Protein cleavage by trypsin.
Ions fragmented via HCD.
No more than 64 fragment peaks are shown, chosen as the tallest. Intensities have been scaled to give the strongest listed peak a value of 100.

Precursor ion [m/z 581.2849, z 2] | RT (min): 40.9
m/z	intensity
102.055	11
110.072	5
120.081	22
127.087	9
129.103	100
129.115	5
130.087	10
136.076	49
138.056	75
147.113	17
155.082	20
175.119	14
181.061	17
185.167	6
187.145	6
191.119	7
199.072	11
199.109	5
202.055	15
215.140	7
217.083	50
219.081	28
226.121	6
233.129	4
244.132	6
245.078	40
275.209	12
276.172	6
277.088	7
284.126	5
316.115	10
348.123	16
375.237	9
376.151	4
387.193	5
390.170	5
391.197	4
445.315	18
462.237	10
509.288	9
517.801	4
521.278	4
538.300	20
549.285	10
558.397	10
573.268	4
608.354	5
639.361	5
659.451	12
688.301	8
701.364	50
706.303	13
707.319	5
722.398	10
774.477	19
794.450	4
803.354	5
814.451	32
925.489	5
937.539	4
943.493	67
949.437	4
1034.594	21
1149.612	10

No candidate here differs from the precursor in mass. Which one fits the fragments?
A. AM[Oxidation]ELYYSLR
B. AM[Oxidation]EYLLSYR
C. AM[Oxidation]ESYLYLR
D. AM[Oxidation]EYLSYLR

A, sequence AM[Oxidation]ELYYSLR. Matched b and y ions stand at 8 for A, 6 for B, 5 for C and 6 for D.

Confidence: very strong
Fragment matches:
imm(E) 102.055
imm(R) 129.115
imm(Y) 136.076
b2-CH4SO 155.082
y1 175.119
b2 219.081
b3-CH4SO 284.126
b3 348.123
y3 375.237
internal-M[Oxidation]EL 390.170
y4-NH3 521.278
y4 538.300
parent-CH4SO++ 549.285
y5 701.364
y6 814.451
y7-H2O 925.489
y7 943.493